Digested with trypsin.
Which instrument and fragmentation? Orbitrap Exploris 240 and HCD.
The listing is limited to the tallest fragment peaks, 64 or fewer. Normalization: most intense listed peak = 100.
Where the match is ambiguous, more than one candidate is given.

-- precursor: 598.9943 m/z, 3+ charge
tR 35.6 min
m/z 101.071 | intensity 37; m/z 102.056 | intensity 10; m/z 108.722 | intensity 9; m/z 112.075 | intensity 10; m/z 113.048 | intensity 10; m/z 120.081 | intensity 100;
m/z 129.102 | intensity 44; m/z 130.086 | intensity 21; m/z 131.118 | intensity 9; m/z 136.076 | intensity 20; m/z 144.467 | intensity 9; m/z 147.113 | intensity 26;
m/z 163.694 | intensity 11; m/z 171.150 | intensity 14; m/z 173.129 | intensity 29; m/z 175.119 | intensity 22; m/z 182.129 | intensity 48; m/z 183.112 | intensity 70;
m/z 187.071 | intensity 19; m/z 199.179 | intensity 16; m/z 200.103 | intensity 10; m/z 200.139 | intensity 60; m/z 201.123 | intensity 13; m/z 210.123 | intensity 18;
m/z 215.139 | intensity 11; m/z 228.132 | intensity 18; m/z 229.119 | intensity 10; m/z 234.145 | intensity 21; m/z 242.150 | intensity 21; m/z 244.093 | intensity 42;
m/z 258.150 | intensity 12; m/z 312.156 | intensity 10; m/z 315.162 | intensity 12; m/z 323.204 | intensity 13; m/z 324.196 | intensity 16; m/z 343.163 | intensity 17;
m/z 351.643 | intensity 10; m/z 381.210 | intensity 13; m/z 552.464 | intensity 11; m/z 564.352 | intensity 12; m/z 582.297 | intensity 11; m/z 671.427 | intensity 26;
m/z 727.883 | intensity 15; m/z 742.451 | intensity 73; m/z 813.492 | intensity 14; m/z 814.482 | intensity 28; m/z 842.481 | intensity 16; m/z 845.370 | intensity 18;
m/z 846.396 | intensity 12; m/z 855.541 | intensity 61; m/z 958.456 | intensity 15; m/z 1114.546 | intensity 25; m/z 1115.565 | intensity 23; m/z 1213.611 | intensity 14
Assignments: 101.071 = a1; 120.081 = Imm-F; 129.102 = y1-H2O; 130.086 = y1-NH3; 147.113 = y1; 200.139 = a2; 210.123 = b2-H2O; 228.132 = b2; 234.145 = y2; 323.204 = b3-H2O; 324.196 = b3-NH3; 381.210 = y3; 564.352 = b5-H2O; 727.883 = y13^2; 845.370 = y7; 958.456 = y8; 1114.546 = y10; 1213.611 = y11
Best hit: QVILQVGVINEAQFSK with a sodium ion in place of a proton (+21.982 Da) (unlocalised)
Certainty: 0.90
Close rivals: none close